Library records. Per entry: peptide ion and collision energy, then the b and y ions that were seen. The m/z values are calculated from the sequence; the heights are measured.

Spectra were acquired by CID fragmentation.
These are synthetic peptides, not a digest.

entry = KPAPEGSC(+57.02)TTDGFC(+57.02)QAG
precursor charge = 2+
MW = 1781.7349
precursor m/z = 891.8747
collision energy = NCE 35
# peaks
275.1350 | 3 [y3]
297.1921 | 6 [b3]
394.2449 | 1 [b4]
414.1895 | 1 [b8++]
435.1656 | 17 [y4]
515.2371 | 1 [b10++]
523.2875 | 8 [b5]
580.3090 | 3 [b6]
582.2341 | 3 [y5]
601.2614 | 1 [b12++]
639.2555 | 11 [y6]
667.3409 | 8 [b7]
674.7955 | 4 [b13++]
754.2825 | 16 [y7]
754.8109 | 12 [b14++]
818.8401 | 56 [b15++]
827.3716 | 23 [b8]
854.3587 | 100 [b16++]
855.3301 | 33 [y8]
928.4193 | 11 [b9]
956.3778 | 4 [y9]
1029.4669 | 26 [b10]
1116.4084 | 4 [y10]
1144.4939 | 57 [b11]
1201.5154 | 9 [b12]
1203.4406 | 3 [y11]
1260.4619 | 7 [y12]
1348.5837 | 62 [b13]
1389.5045 | 1 [y13]
1486.5574 | 12 [y14]
1508.6145 | 24 [b14]
1557.5945 | 12 [y15]
1636.6730 | 1 [b15]
1654.6472 | 1 [y16]
$$$$

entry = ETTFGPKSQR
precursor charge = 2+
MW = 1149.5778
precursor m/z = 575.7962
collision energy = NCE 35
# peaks
175.1190 | 6 [y1]
231.0975 | 3 [b2]
303.1775 | 6 [y2]
308.1823 | 6 [y5++]
332.1452 | 4 [b3]
336.6930 | 20 [y6++]
381.1951 | 1 [b7++]
390.2096 | 30 [y3]
410.2272 | 49 [y7++]
460.7511 | 100 [y8++]
479.2137 | 1 [b4]
488.7404 | 1 [b9++]
511.2749 | 52 [y9++]
518.3045 | 11 [y4]
536.2351 | 8 [b5]
615.3573 | 53 [y5]
672.3787 | 98 [y6]
761.3828 | 2 [b7]
819.4471 | 33 [y7]
848.4149 | 2 [b8]
920.4948 | 16 [y8]
976.4734 | 6 [b9]
1021.5425 | 1 [y9]
$$$$

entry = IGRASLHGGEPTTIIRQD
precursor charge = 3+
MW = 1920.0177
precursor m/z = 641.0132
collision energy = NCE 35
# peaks
243.1452 | 1 [b5++]
262.1034 | 1 [y2]
266.1479 | 1 [y4++]
322.6899 | 1 [y5++]
327.2139 | 1 [b3]
368.2166 | 24 [b7++]
373.2138 | 1 [y6++]
396.7274 | 14 [b8++]
398.2510 | 1 [b4]
418.2045 | 9 [y3]
423.7376 | 1 [y7++]
425.2381 | 15 [b9++]
472.2640 | 35 [y8++]
485.2831 | 2 [b5]
489.7594 | 100 [b10++]
531.2885 | 16 [y4]
536.7853 | 1 [y9++]
538.2858 | 12 [b11++]
565.2960 | 2 [y10++]
588.8096 | 5 [b12++]
598.3671 | 15 [b6]
639.3335 | 1 [b13++]
644.3726 | 2 [y5]
662.3362 | 7 [y12++]
695.8755 | 9 [b14++]
718.8782 | 1 [y13++]
735.4260 | 18 [b7]
745.4203 | 19 [y6]
752.4175 | 7 [b15++]
792.4475 | 2 [b8]
797.9128 | 2 [y15++]
830.4681 | 7 [b16++]
846.4680 | 11 [y7]
849.4689 | 3 [b9]
875.9634 | 1 [y16++]
894.4974 | 5 [b17++]
904.4741 | 3 [y17++]
943.5208 | 72 [y8]
978.5115 | 34 [b10]
1072.5634 | 2 [y9]
1075.5643 | 1 [b11]
1129.5848 | 4 [y10]
1176.6119 | 1 [b12]
1186.6062 | 12 [y11]
1390.7438 | 1 [b14]
$$$$

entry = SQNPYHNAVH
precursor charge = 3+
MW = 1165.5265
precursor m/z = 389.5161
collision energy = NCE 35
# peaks
156.0768 | 4 [y1]
216.0979 | 18 [b2]
255.1452 | 1 [y2]
289.1457 | 1 [y5++]
326.1823 | 1 [y3]
330.1408 | 2 [b3]
364.1616 | 1 [b6++]
370.6774 | 3 [y6++]
419.2037 | 25 [y7++]
421.1830 | 1 [b7++]
427.1936 | 1 [b4]
440.2252 | 2 [y4]
456.7016 | 1 [b8++]
476.2252 | 100 [y8++]
506.2358 | 1 [b9++]
540.2545 | 2 [y9++]
577.2841 | 2 [y5]
590.2569 | 1 [b5]
727.3158 | 1 [b6]
740.3475 | 1 [y6]
837.4002 | 1 [y7]
912.3959 | 1 [b8]
$$$$

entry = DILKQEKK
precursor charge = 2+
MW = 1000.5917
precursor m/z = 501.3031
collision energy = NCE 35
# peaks
147.1128 | 7 [y1]
229.1183 | 10 [b2]
266.6581 | 2 [y4++]
275.2078 | 10 [y2]
342.2024 | 3 [b3]
387.2476 | 15 [y6++]
404.2504 | 2 [y3]
428.2504 | 10 [b7++]
443.7896 | 100 [y7++]
470.2973 | 49 [b4]
532.3090 | 4 [y4]
598.3559 | 4 [b5]
660.4039 | 18 [y5]
727.3985 | 12 [b6]
773.4880 | 16 [y6]
855.4935 | 26 [b7]
886.5720 | 1 [y7]
$$$$

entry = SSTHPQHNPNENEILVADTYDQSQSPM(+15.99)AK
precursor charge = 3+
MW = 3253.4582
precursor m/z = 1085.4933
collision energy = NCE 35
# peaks
339.1680 | 1 [y6++]
365.1853 | 1 [y3]
413.1779 | 1 [b4]
445.1992 | 1 [b8++]
462.2381 | 19 [y4]
504.2267 | 1 [y9++]
510.2307 | 1 [b5]
549.2701 | 17 [y5]
615.2683 | 3 [b11++]
638.2892 | 2 [b6]
672.2898 | 4 [b12++]
677.3287 | 5 [y6]
693.7957 | 2 [y12++]
729.3143 | 1 [y13++]
736.8111 | 18 [b13++]
764.3607 | 17 [y7]
775.3482 | 5 [b7]
793.3531 | 32 [b14++]
835.3905 | 10 [y15++]
849.8951 | 61 [b15++]
889.3911 | 12 [b8]
891.9326 | 6 [y16++]
892.4193 | 13 [y8]
899.4294 | 100 [b16++]
934.9479 | 66 [b17++]
956.4539 | 1 [y17++]
986.4438 | 2 [b9]
992.4614 | 39 [b18++]
1007.4462 | 28 [y9]
1013.4753 | 4 [y18++]
1042.9852 | 31 [b19++]
1077.9966 | 1 [y19++]
1100.4868 | 1 [b10]
1124.5168 | 19 [b20++]
1170.5095 | 25 [y10]
1182.0304 | 34 [b21++]
1183.5444 | 6 [y21++]
1229.5294 | 4 [b11]
1240.5659 | 2 [y22++]
1246.0597 | 32 [b22++]
1271.5573 | 18 [y11]
1289.5757 | 14 [b23++]
1343.5723 | 2 [b12]
1353.6050 | 48 [b24++]
1386.5842 | 27 [y12]
1397.1210 | 35 [b25++]
1421.6510 | 5 [y25++]
1445.6473 | 2 [b26++]
1457.6213 | 35 [y13]
1472.6149 | 2 [b13]
1519.1650 | 7 [b27++]
1540.7043 | 1 [y27++]
1554.6836 | 16 [b28++]
1556.6897 | 16 [y14]
1585.6990 | 6 [b14]
1669.7738 | 8 [y15]
1698.7831 | 3 [b15]
1782.8578 | 1 [y16]
1797.8514 | 6 [b16]
1868.8885 | 1 [b17]
1911.9004 | 1 [y17]
1983.9155 | 2 [b18]
$$$$

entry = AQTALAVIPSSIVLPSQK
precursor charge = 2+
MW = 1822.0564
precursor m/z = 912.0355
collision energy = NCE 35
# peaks
275.1714 | 1 [y2]
301.1506 | 1 [b3]
362.2034 | 1 [y3]
372.1878 | 1 [b4]
459.2562 | 24 [y4]
479.7820 | 1 [y9++]
485.2718 | 2 [b5]
528.3084 | 1 [y10++]
556.3090 | 4 [b6]
572.3402 | 8 [y5]
634.3846 | 1 [y12++]
655.3774 | 15 [b7]
671.4086 | 5 [y6]
726.4453 | 1 [y14++]
761.9638 | 1 [y15++]
768.4614 | 29 [b8]
784.4927 | 1 [y7]
812.4876 | 1 [y16++]
865.5142 | 1 [b9]
871.5247 | 1 [y8]
876.5169 | 1 [y17++]
952.5462 | 1 [b10]
958.5568 | 2 [y9]
1039.5782 | 1 [b11]
1055.6095 | 100 [y10]
1152.6624 | 2 [b12]
1168.6936 | 39 [y11]
1251.7307 | 7 [b13]
1267.7620 | 16 [y12]
1338.7991 | 9 [y13]
1364.8148 | 17 [b14]
1451.8832 | 2 [y14]
1461.8676 | 1 [b15]
1522.9203 | 1 [y15]
1548.8995 | 1 [b16]
1623.9680 | 1 [y16]
1676.9581 | 1 [b17]
$$$$

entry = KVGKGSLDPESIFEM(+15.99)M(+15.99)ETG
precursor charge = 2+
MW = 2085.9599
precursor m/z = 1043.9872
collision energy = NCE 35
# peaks
413.2871 | 4 [b4]
453.1650 | 3 [y4]
470.3085 | 2 [b5]
506.2771 | 2 [b10++]
557.3406 | 3 [b6]
600.2004 | 7 [y5]
606.3351 | 3 [b12++]
670.4246 | 7 [b7]
679.8694 | 3 [b13++]
729.2430 | 2 [y6]
744.3907 | 3 [b14++]
785.4516 | 100 [b8]
817.9084 | 4 [b15++]
876.3114 | 16 [y7]
882.5043 | 5 [b9]
891.4261 | 9 [b16++]
930.4055 | 10 [y17++]
955.9473 | 14 [b17++]
979.9397 | 45 [y18++]
989.3954 | 11 [y8]
1006.4712 | 31 [b18++]
1076.4275 | 3 [y9]
1098.5790 | 6 [b11]
1205.4701 | 1 [y10]
1211.6631 | 26 [b12]
1302.5228 | 65 [y11]
1358.7314 | 12 [b13]
1417.5498 | 5 [y12]
1487.7740 | 10 [b14]
1530.6338 | 1 [y13]
1617.6659 | 1 [y14]
1634.8094 | 3 [b15]
1674.6874 | 2 [y15]
1802.7823 | 1 [y16]
1859.8037 | 1 [y17]
1910.8875 | 1 [b17]
1958.8722 | 1 [y18]
$$$$